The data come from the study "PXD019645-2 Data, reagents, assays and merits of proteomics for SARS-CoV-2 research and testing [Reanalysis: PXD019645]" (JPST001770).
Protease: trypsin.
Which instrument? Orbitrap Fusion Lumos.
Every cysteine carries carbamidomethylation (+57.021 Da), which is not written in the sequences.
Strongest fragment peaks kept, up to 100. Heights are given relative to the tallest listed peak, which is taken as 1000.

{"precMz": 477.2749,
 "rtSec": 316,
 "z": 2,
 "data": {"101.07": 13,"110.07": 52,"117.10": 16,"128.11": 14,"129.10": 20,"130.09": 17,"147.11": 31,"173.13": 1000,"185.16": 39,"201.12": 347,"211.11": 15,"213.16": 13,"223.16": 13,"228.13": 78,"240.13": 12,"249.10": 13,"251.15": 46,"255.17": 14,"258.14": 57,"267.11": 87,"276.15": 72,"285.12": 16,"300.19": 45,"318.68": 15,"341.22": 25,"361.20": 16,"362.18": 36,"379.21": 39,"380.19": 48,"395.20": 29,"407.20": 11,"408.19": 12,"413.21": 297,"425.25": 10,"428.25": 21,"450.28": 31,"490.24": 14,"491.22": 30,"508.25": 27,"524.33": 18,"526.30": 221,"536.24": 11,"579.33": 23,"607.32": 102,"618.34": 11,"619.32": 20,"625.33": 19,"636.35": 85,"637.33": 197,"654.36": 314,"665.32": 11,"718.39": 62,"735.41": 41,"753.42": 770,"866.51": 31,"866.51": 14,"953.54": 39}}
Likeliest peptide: SLVQIHEK
ID confidence: about even, 50%
Competing matches: SIVQIHEK (about even, 50%)
Precursor neutral mass: 952.535 Da
Labelled peaks under the best match:
ion	m/z
y1	147.11
y2	276.15
y3	413.21
y4	526.30
y5	654.36
y6	753.42
y7	866.51
b2	201.12
b3	300.19
b4	428.25
y1-H2O	129.10
y1-NH3	130.09
y2-H2O	258.14
y3-H2O	395.20
y5-H2O	636.35
y5-NH3	637.33
y5-H2O++	318.68
y6-H2O	735.41
a2	173.13
prec	953.54
internal-LV-CO	185.16
internal-LV	213.16
internal-IH-CO	223.16
internal-VQ	228.13
internal-HE-H2O	249.10
internal-IH	251.15
internal-HE	267.11
internal-LVQ	341.22
internal-IHE-H2O	362.18
internal-QIH	379.21
internal-IHE	380.19
Q immonium	101.07
H immonium	110.07